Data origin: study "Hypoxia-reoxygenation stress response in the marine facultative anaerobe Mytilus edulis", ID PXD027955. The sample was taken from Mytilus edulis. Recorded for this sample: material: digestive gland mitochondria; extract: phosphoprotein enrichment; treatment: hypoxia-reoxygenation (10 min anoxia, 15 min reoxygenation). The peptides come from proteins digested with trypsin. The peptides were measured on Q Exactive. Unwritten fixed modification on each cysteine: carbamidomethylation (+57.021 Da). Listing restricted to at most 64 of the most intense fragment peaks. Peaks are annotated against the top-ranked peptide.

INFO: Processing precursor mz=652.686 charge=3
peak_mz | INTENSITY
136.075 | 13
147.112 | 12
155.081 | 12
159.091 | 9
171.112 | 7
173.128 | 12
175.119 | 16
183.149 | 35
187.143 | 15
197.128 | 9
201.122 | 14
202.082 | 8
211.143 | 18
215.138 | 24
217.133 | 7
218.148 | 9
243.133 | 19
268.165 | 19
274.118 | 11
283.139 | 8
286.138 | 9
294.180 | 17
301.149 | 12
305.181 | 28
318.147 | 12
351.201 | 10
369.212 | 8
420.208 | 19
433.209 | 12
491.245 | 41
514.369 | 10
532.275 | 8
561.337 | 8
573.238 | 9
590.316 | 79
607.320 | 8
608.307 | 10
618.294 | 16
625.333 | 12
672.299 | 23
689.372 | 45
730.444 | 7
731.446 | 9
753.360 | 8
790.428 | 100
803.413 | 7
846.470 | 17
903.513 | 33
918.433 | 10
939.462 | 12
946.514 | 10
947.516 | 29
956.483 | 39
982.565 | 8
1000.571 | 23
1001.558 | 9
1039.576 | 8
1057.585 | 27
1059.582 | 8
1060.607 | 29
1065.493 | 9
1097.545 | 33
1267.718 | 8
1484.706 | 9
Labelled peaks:
m/z 147.112: y1 +K
m/z 218.148: y2 +A
m/z 305.181: y3 +S
m/z 420.208: y4 +D
m/z 491.245: y5 +A
m/z 590.316: y6 +V
m/z 790.428: y8 +TV
m/z 903.513: y9 +L
m/z 1000.571: y10 +P
m/z 1057.585: y11 +G
m/z 1267.718: y13 +PL
m/z 301.149: b3 +VSN
m/z 618.294: b6 +LM(+15.99)G
m/z 956.483: b10
m/z 201.122: y2-NH3
m/z 1039.576: y11-H2O
m/z 283.139: b3-H2O
m/z 672.299: b7-NH3
m/z 939.462: b10-NH3
m/z 155.081: internal GP
m/z 171.112: internal LG
m/z 183.149: internal PL-CO
m/z 187.143: internal LT-CO
m/z 197.128: internal LT-H2O
m/z 202.082: internal SN
m/z 211.143: internal PL
m/z 215.138: internal LT
m/z 268.165: internal PLG
m/z 286.138: internal VAD
m/z 318.147: internal LM(+15.99)G
m/z 369.212: internal GPLT
Putative peptide: VSNLM(+15.99)GAPLGPLTVVADSAK
Certainty: 99%
Not ruled out: none found
Modifications: oxidation on M5
Explained intensity: 61%
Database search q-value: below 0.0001
Species: Mytilus edulis
Measured neutral mass: 1955.036 Da